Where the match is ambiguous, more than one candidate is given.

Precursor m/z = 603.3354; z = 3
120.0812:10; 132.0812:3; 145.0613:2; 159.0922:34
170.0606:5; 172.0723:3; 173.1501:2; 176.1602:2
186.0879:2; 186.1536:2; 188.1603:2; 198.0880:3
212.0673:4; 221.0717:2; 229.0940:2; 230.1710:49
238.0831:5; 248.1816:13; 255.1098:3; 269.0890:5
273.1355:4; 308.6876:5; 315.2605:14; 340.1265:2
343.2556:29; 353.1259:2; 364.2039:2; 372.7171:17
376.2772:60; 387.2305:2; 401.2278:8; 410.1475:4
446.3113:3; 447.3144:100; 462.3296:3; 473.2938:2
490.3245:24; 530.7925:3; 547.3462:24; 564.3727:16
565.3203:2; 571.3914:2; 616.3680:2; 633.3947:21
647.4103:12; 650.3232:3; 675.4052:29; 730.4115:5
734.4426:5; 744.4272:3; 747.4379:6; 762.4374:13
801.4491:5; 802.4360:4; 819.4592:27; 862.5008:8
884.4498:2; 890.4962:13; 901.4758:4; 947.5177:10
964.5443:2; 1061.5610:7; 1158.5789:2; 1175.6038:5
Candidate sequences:
1. [+229.1629]-IFGQSGAGNNWAK[+229.1629] (0.99)
Matched intensity: 81%
Backbone bonds with an ion: 12 of 12
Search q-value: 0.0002
From protein: Tubulin beta-3 chain (Tubb3, Q9ERD7)
Protein positions: 91-103
Organism: Mus musculus
Measured neutral mass: 1806.984 Da
Specificity: one end was not made by the enzyme
Stretches of unproven order: none
Explained peaks: 120.08: Imm-F; 145.06: internal SG; 159.09: Imm-W; 172.07: internal GN; 186.09: internal GQ; 229.09: internal NN; 230.17: cleaved tag; 308.69: y3-NH3(2+); 315.26: a1; 343.26: b1; 376.28: y1; 447.31: y2; 462.33: a2; 490.32: b2; 547.35: b3; 616.37: y3-NH3; 633.39: y3; 647.41: a4; 675.41: b4; 730.41: y4-NH3; 734.44: a5; 744.43: b5-H2O; 747.44: y4; 762.44: b5; 801.45: b6-H2O; 802.44: b6-NH3; 819.46: b6; 862.50: a7; 890.50: b7; 901.48: y6-NH3; 947.52: b8; 1061.56: b9; 1158.58: b10-NH3; 1175.60: b10

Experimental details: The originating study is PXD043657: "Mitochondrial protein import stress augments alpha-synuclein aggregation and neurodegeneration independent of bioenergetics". The sample material stems from Mus musculus. Recorded for this sample: material: spinal cord, Triton X-100 insoluble fraction; extract: 0.5% Triton X-100 insoluble fraction. Digestion: trypsin. Mass spectrometer used: Orbitrap Fusion Lumos.